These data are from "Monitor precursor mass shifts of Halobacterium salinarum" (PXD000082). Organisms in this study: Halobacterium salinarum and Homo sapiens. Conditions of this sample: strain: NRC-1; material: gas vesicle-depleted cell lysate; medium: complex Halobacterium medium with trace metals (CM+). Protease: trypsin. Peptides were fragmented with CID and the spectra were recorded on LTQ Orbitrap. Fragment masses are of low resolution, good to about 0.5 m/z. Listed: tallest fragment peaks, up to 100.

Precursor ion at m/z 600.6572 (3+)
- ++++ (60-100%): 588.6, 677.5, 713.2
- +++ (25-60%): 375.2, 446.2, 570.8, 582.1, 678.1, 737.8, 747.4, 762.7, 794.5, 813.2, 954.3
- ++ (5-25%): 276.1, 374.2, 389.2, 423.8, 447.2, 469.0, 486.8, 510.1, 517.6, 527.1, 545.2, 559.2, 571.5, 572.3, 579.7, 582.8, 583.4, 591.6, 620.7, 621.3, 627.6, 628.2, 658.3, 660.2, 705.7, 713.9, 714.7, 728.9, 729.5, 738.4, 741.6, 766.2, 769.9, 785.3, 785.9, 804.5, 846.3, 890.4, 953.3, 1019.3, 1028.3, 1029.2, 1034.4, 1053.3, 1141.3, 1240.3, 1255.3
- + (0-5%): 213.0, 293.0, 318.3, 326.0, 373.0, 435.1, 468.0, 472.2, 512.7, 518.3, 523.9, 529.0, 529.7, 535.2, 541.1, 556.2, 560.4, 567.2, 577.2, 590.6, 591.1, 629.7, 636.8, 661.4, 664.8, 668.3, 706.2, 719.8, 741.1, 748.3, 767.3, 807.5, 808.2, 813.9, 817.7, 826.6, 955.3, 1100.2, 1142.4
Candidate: VLLPEDVGMVSDVAVTR
Confidence in the match: firm
Modifications: none
Molecular formula: C78H134N20O26S
Matched intensity: 59%
Bonds covered: 12 of 16
Protein's organism: Halobacterium salinarum
Precursor neutral mass: 1798.950 Da
Interpreted peaks:
m/z 213.0: b_2
m/z 276.1: y_2
m/z 326.0: b_3
m/z 375.2: y_3
m/z 423.8: y_8++
m/z 446.2: y_4
m/z 447.2: y_4 13C
m/z 517.6: y_10++
m/z 527.1: b_10++ or y_5-H2O
m/z 545.2: y_5
m/z 567.2: y_11++
m/z 570.8: b_11++
m/z 628.2: b_12++
m/z 660.2: y_6
m/z 661.4: y_6 13C
m/z 677.5: b_13++
m/z 713.2: b_14++
m/z 728.9: y_14-H2O++
m/z 737.8: y_14++
m/z 747.4: y_7
m/z 762.7: b_15++
m/z 766.2: b_7
m/z 767.3: b_7 13C
m/z 785.3: y_15-H2O++
m/z 794.5: y_15++
m/z 813.2: b_16++
m/z 846.3: y_8
m/z 954.3: b_9
m/z 955.3: b_9 13C
m/z 1034.4: y_10
m/z 1053.3: b_10
m/z 1255.3: b_12